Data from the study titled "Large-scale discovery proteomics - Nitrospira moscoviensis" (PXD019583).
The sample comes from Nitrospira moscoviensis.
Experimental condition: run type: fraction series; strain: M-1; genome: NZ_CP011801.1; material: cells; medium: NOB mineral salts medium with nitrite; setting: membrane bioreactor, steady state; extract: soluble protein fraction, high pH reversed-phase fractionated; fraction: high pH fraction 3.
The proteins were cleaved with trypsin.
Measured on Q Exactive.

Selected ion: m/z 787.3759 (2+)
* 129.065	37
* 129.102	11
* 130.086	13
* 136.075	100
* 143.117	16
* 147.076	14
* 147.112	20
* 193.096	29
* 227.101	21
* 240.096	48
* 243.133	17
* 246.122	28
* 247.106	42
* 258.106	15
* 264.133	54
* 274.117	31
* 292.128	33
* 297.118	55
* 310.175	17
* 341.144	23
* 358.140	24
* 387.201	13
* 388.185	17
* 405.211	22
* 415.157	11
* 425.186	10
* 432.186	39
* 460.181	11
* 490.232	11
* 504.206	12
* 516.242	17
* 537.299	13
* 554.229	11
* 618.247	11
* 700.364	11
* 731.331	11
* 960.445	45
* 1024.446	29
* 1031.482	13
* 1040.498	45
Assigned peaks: 147.112 = y1 +K | 310.175 = y2 +Y | 537.299 = y4 +NL | 700.364 = y5 +Y | 1040.498 = y8 +PDQ | 292.128 = b2 +QY | 405.211 = b3 +L | 129.102 = y1-H2O | 130.086 = y1-NH3 | 274.117 = b2-H2O | 387.201 = b3-H2O | 388.185 = b3-NH3 | 516.242 = b4-H2O | 264.133 = a2 | 227.101 = int(EP) | 243.133 = int(LE) | 341.144 = int(PDQ) | 504.206 = int(PDQY) | 618.247 = int(PDQYN) | 731.331 = int(PDQYNL) | 136.075 = Y immonium
Peptide candidates:
- QYLEPDQYNLYK (99%)
Formula: C73H104N16O23
Calculated mass: 1572.7460 Da
Share of listed intensity explained: 51%
Cleavages seen: 7 of 11
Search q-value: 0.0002
Taxon: Nitrospira moscoviensis
Residues the ladder does not order: Q1-Y2, P5-Q7, N9-L10